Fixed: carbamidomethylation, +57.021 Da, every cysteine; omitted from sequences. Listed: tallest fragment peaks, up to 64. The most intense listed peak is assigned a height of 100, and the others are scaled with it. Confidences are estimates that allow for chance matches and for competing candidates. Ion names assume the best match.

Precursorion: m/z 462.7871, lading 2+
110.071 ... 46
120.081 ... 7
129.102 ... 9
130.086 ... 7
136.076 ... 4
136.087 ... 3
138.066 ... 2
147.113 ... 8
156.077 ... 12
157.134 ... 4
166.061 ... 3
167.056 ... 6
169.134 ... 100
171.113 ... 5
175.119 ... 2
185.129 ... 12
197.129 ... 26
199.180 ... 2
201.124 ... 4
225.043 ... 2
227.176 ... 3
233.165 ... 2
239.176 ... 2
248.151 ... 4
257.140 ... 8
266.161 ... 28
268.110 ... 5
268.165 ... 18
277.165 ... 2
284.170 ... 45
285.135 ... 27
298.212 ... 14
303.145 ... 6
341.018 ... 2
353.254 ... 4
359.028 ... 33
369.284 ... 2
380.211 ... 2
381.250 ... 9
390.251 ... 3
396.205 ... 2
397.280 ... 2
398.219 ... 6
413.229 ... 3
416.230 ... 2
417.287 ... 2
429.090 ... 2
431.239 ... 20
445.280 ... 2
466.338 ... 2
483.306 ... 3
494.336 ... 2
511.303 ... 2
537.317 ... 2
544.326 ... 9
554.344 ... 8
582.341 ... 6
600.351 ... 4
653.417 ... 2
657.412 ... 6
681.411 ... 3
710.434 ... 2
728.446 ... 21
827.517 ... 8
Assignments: y(1) at 147.113; y(2) at 284.170; y(3) at 431.239; y(4) at 544.326; y(5) at 657.412; y(6) at 728.446; y(7) at 827.517; b(2) at 197.129; b(3) at 268.165; b(4) at 381.250; b(5) at 494.336; y(1)-H2O at 129.102; y(1)-NH3 at 130.086; y(2)-H2O at 266.161; y(3)-H2O at 413.229; a(2) at 169.134; a(4) at 353.254; a(5) at 466.338; AL-CO internal at 157.134; VA internal at 171.113; AL internal at 185.129; LL-CO internal at 199.180; LL internal at 227.176; FH-CO internal at 257.140; FH internal at 285.135; ALL internal at 298.212; VALL internal at 397.280; LFH internal at 398.219; ALLF internal at 445.280; LLFH internal at 511.303; Imm-H at 110.071; Imm-F at 120.081
Call: PVALLFHK (confidence 99%)
Mods: none
Chemical formula: C46H73N11O9
Cleavages seen: 7 of 7
Protein match: Phosphatidylinositol 3,4,5-trisphosphate 3-phosphatase and dual-specificity protein phosphatase PTEN (PTEN, P60484)
Position in protein: 190-197
Species: Homo sapiens
Observed mass: 923.560 Da
Residues the ladder does not order: none

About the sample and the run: Sample source (organism): Homo sapiens. The sample: strain: MCF-7; material: cells; health: breast cancer cell line; extract: anti-Flag affinity purification. Proteolysis: trypsin. Spectra were recorded on Q Exactive using HCD fragmentation.